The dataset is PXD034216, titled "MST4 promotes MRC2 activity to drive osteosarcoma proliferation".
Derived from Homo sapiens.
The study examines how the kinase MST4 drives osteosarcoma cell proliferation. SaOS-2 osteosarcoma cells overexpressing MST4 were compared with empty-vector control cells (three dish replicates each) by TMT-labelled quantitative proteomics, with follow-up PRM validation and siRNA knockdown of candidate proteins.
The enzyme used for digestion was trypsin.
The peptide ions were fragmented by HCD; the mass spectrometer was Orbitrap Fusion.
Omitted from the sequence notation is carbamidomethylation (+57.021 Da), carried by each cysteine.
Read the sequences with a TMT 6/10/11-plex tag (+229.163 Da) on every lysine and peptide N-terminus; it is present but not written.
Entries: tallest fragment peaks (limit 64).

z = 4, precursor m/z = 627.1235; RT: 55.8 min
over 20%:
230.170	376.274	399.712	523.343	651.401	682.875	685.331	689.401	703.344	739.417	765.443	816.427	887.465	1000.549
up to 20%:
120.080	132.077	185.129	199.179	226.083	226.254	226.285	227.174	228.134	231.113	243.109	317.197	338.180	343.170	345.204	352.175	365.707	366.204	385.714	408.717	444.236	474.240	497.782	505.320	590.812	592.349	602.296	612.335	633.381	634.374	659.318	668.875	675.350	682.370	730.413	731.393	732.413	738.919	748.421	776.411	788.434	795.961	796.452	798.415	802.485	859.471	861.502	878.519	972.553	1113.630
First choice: YKEDGEALLILLPSEK (confidence 99%)
Modifications: only the fixed ones
Elemental formula: C107[13C]12H196N21[15N]3O33
Monoisotopic mass: 2504.4710 Da
Error: -2.4 ppm
Share of listed intensity explained: 28%
Organism: Homo sapiens
Neutral mass: 2504.465 Da
Explained peaks:
- 376.274: y1
- 505.320: y2
- 592.349: y3
- 689.401: y4
- 345.204: y4^2
- 802.485: y5
- 497.782: b4^2
- 590.812: b6^2
- 682.875: b8^2
- 739.417: b9^2
- 795.961: b10^2
- 730.413: b9-H2O^2
- 230.170: cleaved tag